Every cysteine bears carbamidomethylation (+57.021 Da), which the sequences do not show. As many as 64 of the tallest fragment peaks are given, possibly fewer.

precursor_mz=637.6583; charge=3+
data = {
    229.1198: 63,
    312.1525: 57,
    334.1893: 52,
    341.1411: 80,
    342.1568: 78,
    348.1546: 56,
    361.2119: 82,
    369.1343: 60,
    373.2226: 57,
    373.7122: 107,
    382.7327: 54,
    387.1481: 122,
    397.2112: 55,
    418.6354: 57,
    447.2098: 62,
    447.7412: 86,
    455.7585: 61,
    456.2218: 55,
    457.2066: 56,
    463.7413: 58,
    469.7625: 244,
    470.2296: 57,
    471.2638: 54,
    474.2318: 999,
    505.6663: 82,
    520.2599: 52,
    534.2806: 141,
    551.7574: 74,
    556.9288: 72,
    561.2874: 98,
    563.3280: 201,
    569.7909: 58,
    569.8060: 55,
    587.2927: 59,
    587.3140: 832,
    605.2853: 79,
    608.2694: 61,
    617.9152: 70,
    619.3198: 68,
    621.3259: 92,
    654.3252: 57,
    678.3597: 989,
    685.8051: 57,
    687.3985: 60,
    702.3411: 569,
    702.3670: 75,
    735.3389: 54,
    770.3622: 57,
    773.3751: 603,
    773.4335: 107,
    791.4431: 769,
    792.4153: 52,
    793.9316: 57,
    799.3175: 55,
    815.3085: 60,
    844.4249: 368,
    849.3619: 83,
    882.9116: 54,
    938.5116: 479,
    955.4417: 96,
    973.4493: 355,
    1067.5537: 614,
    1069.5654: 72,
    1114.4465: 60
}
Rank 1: AVHAALDLFEAADLPSDR
Match confidence: 99%
Also possible: none
Modifications: none | Formula: C84H131N23O28 | Share of listed intensity explained: 73% | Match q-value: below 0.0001 | Taxon: Caulobacter vibrioides
Assigned peaks: 229.1198 is internal LD, 348.1546 is internal FEA, 397.2112 is internal ADLP, 456.2218 is y4-H2O, 457.2066 is y4-NH3, 469.7625 is b9²⁺, 474.2318 is y4, 534.2806 is b10²⁺, 551.7574 is y10-H2O²⁺, 563.3280 is b6, 569.7909 is b11²⁺, 587.3140 is y5, 678.3597 is b7, 702.3411 is y6, 773.3751 is y7, 773.4335 is b8-H2O, 791.4431 is b8, 844.4249 is y8, 938.5116 is b9, 955.4417 is y9-H2O, 973.4493 is y9, 1067.5537 is b10

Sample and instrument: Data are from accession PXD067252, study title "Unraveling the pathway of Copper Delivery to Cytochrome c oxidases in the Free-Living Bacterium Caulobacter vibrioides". The analysed material came from Caulobacter vibrioides NA1000. The sample: strain: NA1000; material: whole cells. The peptides come from proteins digested with trypsin. Measured on timsTOF Pro.